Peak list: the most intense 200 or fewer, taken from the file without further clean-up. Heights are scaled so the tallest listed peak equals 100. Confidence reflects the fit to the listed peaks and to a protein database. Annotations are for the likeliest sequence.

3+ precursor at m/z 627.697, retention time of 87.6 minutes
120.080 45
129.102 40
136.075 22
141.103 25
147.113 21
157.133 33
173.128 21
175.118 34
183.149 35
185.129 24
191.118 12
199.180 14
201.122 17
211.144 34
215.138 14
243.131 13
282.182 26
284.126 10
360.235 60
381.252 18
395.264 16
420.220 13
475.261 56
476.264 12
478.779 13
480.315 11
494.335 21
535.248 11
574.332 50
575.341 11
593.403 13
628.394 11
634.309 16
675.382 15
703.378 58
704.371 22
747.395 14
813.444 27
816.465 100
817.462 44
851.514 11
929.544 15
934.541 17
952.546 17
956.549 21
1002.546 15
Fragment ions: y1 +R 175.118, y3 +GK 360.235, y4 +N(+0.98) 475.261, y5 +V 574.332, y6 +E 703.378, y7 +I 816.465, y8 +I 929.544, b2 +LP 211.144, b4 +LA 395.264, b5 +V 494.335, b6 +V 593.403, b9 +GSN 851.514, b10 +T 952.546, b10-H2O 934.541, a2 183.149, LA-CO internal 157.133, LA internal 185.129, TI internal 215.138, PLA internal 282.182, PLAV internal 381.252, y4 13C 476.264, y7 13C 817.462
Proposed sequence: LPLAVVGSNTIIEVN(+0.98)GKR
Est. probability: 0.30

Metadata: Organism: Rattus norvegicus. The proteins had been digested by trypsin. The measurements were made on Q Exactive.